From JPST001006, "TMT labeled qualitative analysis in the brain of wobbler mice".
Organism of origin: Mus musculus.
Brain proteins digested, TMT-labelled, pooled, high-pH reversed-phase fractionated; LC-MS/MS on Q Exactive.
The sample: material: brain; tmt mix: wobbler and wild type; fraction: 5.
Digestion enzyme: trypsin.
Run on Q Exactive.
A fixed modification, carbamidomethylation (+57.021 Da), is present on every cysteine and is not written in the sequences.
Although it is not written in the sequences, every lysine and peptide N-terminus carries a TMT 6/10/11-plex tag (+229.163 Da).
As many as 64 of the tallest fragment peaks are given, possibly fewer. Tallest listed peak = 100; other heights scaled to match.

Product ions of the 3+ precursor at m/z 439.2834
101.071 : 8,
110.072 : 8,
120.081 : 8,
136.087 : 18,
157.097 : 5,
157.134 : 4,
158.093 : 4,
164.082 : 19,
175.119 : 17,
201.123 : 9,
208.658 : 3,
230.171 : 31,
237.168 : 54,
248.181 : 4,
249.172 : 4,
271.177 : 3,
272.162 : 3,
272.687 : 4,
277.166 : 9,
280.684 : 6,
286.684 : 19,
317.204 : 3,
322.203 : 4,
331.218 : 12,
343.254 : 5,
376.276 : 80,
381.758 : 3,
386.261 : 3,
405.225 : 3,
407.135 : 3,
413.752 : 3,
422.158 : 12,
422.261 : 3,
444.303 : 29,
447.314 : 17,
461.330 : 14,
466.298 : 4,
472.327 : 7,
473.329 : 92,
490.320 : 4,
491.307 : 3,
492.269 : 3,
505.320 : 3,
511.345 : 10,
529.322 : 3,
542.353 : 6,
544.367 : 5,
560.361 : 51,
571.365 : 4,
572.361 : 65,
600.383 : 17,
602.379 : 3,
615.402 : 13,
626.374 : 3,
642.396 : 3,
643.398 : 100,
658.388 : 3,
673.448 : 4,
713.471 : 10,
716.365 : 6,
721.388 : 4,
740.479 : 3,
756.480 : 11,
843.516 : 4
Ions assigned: 376.28 is y1+ +K, 473.33 is y2+ +P, 237.17 is y2++, 560.36 is y3+ +S, 280.68 is y3++, 673.45 is y4+ +I, 331.22 is b1+ +T, 444.30 is b2+ +L, 572.36 is b3+ +Q, 643.40 is b4+ +A, 756.48 is b5+ +I, 843.52 is b6+ +S, 542.35 is y3-H2O+, 626.37 is b4-NH3+, 544.37 is a3+, 615.40 is a4+, 201.12 is int(IS), 272.16 is int(AIS), 101.07 is imm(Q), 230.17 is whole tag
Sequences that fit:
#1 TLQAISPK 99%
Mods: only the fixed ones
Formula: C54[13C]8H108N12[15N]2O16
Matched intensity: 67%
From protein: Isoform 3 of Receptor-type tyrosine-protein phosphatase S (Ptprs, B0V2N1-3)
Residues: 600-607
Measured neutral mass: 1314.828 Da